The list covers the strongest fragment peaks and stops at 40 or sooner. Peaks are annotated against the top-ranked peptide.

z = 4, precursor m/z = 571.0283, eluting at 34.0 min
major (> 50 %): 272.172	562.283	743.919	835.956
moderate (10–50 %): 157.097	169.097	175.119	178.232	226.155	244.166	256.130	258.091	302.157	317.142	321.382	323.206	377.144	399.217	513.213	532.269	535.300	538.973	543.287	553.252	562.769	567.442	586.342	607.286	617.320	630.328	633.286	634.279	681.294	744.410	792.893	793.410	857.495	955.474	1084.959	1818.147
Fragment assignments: 175.119 -> y1+ +R | 272.172 -> y2+ +P | 317.142 -> y5++ +PPS[+79.9663] | 955.474 -> y8+ +PPK | 169.097 -> b2+ +PA | 256.130 -> b3+ +S | 513.213 -> b5+ +PC[+57.0215] | 535.300 -> y5-H3PO4+ | 857.495 -> y8-H3PO4+ | 743.919 -> y15-H3PO4++ | 835.956 -> y17-H3PO4++ | 226.155 -> int. PK | 258.091 -> int. PC[+57.0215] | 323.206 -> int. PPK
Ranking:
1) PASPC[+57.0215]PSPGPGHALPPKPPS[+79.9663]PR [90%]
Formula: C98H154N29O30PS | Calculated mass: 2280.0875 Da | Intensity explained: 45% | Backbone bonds with an ion: 7 of 21 | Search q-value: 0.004 | From protein: MAP7 domain-containing protein 1 (Map7d1, A2AJI0) | Species: Mus musculus

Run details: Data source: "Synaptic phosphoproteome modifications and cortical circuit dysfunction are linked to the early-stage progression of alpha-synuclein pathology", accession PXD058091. Origin (species): Mus musculus. Experimental condition: strain: C57; material: sensorimotor cortex homogenate; treatment: alpha-synuclein preformed fibrils; time: 3 months post-injection; extract: phosphopeptide enrichment (PolyMAC). The proteins underwent trypsin digestion. Instrument: Orbitrap Fusion Lumos, HCD.